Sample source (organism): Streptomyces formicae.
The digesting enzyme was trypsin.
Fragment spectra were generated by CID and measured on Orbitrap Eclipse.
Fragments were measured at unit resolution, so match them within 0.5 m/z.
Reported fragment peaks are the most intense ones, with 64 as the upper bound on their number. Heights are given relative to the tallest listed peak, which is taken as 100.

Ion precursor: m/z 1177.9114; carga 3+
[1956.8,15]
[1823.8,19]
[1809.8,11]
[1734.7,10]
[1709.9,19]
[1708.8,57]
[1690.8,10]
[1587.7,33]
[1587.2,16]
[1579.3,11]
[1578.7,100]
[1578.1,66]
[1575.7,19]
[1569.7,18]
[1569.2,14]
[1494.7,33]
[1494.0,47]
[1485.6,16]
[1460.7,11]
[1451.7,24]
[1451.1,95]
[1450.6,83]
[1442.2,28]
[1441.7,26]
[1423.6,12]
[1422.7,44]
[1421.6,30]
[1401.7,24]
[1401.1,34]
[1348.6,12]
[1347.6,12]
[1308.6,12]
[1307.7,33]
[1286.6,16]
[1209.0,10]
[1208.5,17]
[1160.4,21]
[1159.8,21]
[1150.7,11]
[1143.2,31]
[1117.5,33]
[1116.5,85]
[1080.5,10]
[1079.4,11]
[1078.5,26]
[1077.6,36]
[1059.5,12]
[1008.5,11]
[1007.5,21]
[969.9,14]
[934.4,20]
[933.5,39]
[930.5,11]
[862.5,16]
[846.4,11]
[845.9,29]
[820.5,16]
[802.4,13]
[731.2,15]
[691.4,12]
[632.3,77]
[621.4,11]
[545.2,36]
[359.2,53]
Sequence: [+304.2071]-TVWEGSLTEGSGTVTFDSSGIGEQAVSWPSR
P(correct): 99%
Competing matches: none found
PTMs: a TMTpro tag on the N-terminus | Chemical formula: C148[13C]7H236N38[15N]2O54 | Monoisotopic mass: 3530.7126 Da | Mass error: -0.1 ppm | Organism: Streptomyces formicae | Observed mass: 3530.712 Da | Specificity: one end was not made by the enzyme
Annotated peaks: 359.2 [y_3], 545.2 [y_4], 632.3 [y_5], 691.4 [b_3], 731.2 [y_6 or y_14++], 802.4 [y_7], 820.5 [b_4], 930.5 [y_8], 969.9 [b_16-H2O++], 1059.5 [y_9], 1077.6 [b_7], 1078.5 [b_7 13C], 1116.5 [y_10], 1117.5 [y_10 13C], 1143.2 [b_20-H2O++], 1208.5 [b_21++], 1286.6 [y_12], 1307.7 [b_9], 1308.6 [b_9 13C], 1401.1 [b_25++], 1421.6 [y_28++], 1441.7 [b_26-H2O++], 1451.1 [b_26++], 1460.7 [y_14], 1494.0 [b_27++], 1575.7 [y_15], 1578.1 [b_28-H2O++], 1587.7 [b_28++], 1690.8 [b_14-H2O], 1708.8 [b_14], 1709.9 [b_14 13C], 1809.8 [b_15], 1823.8 [y_17], 1956.8 [b_16]